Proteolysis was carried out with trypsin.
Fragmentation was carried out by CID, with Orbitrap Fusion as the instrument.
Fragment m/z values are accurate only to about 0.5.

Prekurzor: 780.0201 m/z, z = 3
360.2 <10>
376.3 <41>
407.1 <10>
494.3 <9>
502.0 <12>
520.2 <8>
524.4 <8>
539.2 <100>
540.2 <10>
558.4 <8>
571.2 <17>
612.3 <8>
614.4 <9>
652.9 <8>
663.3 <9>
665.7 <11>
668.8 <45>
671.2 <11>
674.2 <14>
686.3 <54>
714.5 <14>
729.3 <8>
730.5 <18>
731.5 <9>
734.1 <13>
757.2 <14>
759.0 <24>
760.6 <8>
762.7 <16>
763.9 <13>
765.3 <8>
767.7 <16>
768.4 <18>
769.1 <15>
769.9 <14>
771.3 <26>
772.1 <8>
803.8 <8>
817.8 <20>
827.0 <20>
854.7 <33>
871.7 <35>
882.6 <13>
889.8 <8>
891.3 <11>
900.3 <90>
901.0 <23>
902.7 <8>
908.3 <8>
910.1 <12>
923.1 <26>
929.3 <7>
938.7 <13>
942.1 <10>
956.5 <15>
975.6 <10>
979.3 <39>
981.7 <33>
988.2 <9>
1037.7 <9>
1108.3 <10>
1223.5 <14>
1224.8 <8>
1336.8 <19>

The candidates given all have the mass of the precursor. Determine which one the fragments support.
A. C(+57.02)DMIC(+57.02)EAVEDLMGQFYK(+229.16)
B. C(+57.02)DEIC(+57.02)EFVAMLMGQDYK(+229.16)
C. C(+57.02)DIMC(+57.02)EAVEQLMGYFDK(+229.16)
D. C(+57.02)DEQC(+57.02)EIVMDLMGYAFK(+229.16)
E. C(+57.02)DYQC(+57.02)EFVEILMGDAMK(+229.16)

Option A: C(+57.02)DMIC(+57.02)EAVEDLMGQFYK(+229.16).

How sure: 98%
Assigned peaks:
  539.2 y2
  900.3 b15++
  686.3 y3
  668.8 b11++
  376.3 y1
  979.3 b8
  871.7 y5
  981.7 b16++
  817.8 b14-H2O++
  827.0 b14++
  762.7 b13++
  1223.5 b10
  910.1 y13++
  502.0 y6++ or b4-H2O
  407.1 b3
  1108.3 b9
  540.2 y2 isotope
  520.2 b4
  558.4 y7++
  765.3 y11++
  612.3 b10++